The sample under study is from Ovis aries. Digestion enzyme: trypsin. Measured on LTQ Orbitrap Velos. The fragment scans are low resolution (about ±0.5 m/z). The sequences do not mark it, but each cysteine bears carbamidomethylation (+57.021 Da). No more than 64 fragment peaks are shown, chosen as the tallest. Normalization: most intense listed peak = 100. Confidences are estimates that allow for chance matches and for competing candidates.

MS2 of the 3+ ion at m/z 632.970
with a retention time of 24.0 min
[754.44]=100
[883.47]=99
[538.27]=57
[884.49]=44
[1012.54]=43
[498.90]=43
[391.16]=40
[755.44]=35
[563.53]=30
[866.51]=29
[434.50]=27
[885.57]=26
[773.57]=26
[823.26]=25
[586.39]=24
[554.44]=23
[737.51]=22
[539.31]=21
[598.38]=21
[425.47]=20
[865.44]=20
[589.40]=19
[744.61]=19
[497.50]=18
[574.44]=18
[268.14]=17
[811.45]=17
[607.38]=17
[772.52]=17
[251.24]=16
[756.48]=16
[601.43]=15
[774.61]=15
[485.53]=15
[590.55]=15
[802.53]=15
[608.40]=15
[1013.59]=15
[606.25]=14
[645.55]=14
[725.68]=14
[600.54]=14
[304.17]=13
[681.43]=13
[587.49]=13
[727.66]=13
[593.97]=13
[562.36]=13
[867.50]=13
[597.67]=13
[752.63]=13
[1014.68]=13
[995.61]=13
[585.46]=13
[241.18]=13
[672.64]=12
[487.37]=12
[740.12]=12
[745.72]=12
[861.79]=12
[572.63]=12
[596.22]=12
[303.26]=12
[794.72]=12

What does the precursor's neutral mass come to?
1895.888 Da = 3 × (m/z − 1.00728).

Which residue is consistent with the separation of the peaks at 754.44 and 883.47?
Observed 129.03, residue mass 129.04, matched to glutamate (E).

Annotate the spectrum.
304.17 y2 +ER; 391.16 y3 +S; 538.27 y4 +F; 754.44 y6 +ES; 883.47 y7 +E; 1012.54 y8 +E; 563.53 y9++ +L; 772.52 b6; 572.63 b9++ +LEE; 607.38 y5-H2O; 498.90 b8-H2O++; 539.31 y4 M+1; 755.44 y6 M+1; 884.49 y7 M+1; 1013.59 y8 M+1

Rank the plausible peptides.
QRKTEELEEESFSER, probability 0.99